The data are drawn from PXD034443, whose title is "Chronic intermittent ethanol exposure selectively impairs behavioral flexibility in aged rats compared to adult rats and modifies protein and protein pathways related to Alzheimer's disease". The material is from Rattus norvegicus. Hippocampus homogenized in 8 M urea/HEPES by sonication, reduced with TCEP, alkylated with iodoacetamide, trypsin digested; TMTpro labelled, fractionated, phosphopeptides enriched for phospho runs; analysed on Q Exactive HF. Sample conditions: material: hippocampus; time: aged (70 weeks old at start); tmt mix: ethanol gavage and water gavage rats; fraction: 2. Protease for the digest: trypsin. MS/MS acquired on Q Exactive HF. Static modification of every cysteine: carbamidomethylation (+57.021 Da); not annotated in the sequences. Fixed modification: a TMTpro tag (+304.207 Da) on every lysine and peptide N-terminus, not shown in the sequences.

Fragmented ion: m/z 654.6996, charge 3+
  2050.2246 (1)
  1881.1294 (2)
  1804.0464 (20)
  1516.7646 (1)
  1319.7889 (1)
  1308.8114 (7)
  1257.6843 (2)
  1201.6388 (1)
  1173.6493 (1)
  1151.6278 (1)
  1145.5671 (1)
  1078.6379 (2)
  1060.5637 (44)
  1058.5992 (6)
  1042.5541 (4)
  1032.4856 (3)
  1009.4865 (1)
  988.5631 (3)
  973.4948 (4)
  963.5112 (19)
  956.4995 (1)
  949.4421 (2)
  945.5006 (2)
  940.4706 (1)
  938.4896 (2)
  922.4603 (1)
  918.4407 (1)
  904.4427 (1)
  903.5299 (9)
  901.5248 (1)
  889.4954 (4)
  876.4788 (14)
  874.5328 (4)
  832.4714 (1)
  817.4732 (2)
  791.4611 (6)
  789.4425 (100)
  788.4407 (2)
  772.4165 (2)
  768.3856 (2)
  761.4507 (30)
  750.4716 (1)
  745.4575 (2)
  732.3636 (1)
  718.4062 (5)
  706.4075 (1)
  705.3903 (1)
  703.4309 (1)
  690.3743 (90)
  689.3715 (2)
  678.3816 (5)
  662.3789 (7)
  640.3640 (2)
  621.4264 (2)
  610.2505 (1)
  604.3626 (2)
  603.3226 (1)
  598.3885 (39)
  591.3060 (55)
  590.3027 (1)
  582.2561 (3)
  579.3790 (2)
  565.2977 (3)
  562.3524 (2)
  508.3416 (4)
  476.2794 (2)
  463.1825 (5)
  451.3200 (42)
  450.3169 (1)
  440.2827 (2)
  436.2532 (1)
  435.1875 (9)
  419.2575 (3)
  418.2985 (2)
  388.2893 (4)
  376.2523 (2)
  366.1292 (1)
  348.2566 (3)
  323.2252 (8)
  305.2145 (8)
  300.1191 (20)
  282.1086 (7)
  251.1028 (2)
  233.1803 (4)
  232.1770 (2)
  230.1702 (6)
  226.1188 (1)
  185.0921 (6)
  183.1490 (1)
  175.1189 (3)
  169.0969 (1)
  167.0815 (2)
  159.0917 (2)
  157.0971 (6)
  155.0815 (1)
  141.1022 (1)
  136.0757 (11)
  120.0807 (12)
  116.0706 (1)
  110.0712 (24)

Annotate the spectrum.
120.0807 F immonium; 136.0757 Y immonium; 157.0971 int. PS-CO; 167.0815 int. PS-H2O; 185.0921 int. PS; 282.1086 int. PSD-H2O; 300.1191 int. PSD; 305.2145 intact tag; 366.1292 int. SDY; 419.2575 b1+; 451.3200 y1+; 463.1825 int. PSDY; 476.2794 b2+; 591.3060 b3+; 598.3885 y2+; 610.2505 int. PSDYF; 662.3789 a4+; 690.3743 b4+; 761.4507 y3+; 772.4165 y11++; 789.4425 b5+; 876.4788 y4+; 945.5006 y5-H2O+; 963.5112 y5+; 1042.5541 y6-H2O+; 1060.5637 y6+; 1173.6493 y7+; 1201.6388 b9+

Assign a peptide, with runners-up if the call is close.
NGDVVIPSDYFK
Estimated confidence: firm, 99%

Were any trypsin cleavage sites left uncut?
None were missed.